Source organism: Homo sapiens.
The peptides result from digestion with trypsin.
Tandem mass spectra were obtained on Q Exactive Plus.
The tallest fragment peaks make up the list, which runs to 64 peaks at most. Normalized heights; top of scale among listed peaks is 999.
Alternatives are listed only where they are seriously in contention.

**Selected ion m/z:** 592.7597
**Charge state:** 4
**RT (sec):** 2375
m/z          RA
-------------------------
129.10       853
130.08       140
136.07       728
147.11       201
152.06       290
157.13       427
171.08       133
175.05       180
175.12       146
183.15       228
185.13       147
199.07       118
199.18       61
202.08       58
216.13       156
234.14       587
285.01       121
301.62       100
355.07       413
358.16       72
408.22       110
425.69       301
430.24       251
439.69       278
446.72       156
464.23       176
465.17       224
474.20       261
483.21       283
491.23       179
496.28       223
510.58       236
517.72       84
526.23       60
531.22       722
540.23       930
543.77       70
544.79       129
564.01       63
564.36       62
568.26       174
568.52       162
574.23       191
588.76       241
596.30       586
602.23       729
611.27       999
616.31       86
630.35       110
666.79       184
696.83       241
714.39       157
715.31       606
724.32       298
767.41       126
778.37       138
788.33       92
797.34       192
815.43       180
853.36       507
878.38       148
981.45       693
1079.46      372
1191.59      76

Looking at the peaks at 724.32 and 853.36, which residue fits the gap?
Gap 129.04: glutamate (E), residue mass 129.04.

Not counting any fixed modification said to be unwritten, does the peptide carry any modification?
Yes. Modification list: phosphorylation on S1.

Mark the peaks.
y1+ +K (147.11), y2+ +S (234.14), y4+ +TE (464.23), y6+ +EM (724.32), y7+ +E (853.36), y8+ +K (981.45), y8++ (491.23), y10+ +PI (1191.59), y10++ (596.30), y12++ +SN (696.83), y13++ +Y (778.37), y1-H2O+ (129.10), y1-NH3+ (130.08), y2-H2O+ (216.13), b2-H3PO4+ (199.07), b4-H3PO4+ (465.17), b5-H3PO4+ (602.23), b5-H3PO4++ (301.62), b6-H3PO4+ (715.31), b6-H3PO4++ (358.16), b7-H3PO4+ (878.38), b7-H3PO4++ (439.69), b8-H3PO4++ (483.21), b9-H3PO4+ (1079.46), b9-H3PO4++ (540.23), b10-H3PO4++ (588.76), p-H3PO4++++ (568.26), int. SN (202.08), p-H3PO4++++ isotope (568.52)

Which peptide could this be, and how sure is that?
S(+79.97)EEHHLYSNPIKEEMTESK - firm

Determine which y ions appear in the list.
y1, y2, y4, y6, y7, y8, y10, y12 and y13.

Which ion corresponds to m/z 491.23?
The peak at m/z 491.23 is the ion y8++, which here means the last 8 residues (KEEMTESK), charge 2+.